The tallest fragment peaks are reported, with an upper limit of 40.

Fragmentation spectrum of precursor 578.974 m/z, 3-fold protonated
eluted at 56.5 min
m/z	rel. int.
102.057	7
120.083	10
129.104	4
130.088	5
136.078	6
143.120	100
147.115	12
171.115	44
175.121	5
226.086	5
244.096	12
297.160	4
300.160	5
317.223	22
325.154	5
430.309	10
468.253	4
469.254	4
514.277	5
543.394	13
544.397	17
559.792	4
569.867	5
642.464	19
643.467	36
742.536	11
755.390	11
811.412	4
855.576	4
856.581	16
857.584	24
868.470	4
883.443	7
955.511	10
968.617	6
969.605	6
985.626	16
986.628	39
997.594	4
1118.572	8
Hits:
* IGADFLYSLGTLH[+57.0215]DR, 65%
* IGADFLYSLGTLHD[+57.0215]R, 5%
* something unlisted, 30%
The doubt is over which residue is modified.
Fragment ions (top candidate):
175.121: y1
755.390: y6
868.470: y7
955.511: y8
1118.572: y9
559.792: y9 2+
811.412: y14 2+
171.115: b2
469.254: y8-H2O 2+
143.120: a2
244.096: int. GAD
120.083: imm. F
136.078: imm. Y

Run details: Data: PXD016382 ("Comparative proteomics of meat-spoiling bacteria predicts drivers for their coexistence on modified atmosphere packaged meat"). Conditions of this sample: material: bacterial cells; medium: meat simulation medium; time: exponential growth phase. The proteins were cleaved with trypsin. Instrument and fragmentation method: Q Exactive HF-X, HCD.